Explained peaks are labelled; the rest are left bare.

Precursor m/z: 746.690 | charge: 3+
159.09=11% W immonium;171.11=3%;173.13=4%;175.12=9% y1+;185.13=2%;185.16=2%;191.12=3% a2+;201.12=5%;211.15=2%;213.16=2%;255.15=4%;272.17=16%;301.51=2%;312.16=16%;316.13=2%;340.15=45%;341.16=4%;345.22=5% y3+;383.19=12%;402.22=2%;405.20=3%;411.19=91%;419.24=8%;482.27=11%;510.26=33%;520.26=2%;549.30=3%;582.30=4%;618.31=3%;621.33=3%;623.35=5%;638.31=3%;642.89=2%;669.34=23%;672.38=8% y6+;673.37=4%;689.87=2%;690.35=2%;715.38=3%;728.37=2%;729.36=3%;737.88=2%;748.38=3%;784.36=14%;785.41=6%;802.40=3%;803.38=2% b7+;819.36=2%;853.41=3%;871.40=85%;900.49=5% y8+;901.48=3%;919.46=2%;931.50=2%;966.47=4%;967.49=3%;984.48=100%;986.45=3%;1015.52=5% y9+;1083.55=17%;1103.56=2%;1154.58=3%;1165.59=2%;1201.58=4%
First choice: AFWETPASM(+15.99)WDDINNVGLR (90%)
Chemical formula: C100H144N26O31S | Monoisotopic mass: 2237.0212 Da | Intensity explained: 7% | Bond coverage: 6 of 18 | Source protein: Dehydrogenase/reductase SDR family member 1 (DHRS1, Q96LJ7) | Protein positions: 107-125 | Species: Homo sapiens | Precursor neutral mass: 2237.048 Da | Order not shown by the fragments: A1-A7, S8-W10, D12-I13, N14-V16, G17-L18

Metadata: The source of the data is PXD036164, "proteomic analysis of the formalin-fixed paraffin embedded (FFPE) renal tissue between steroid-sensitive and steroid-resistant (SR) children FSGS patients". Biological source: Homo sapiens. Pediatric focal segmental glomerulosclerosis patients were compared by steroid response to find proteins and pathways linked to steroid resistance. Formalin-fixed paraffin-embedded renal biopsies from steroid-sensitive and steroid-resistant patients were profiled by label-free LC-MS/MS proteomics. Conditions of this sample: material: kidney biopsy, formalin-fixed paraffin-embedded; clinical group: focal segmental glomerulosclerosis (children). Proteins were proteolysed with trypsin. MS/MS on Q Exactive HF, fragmentation by HCD.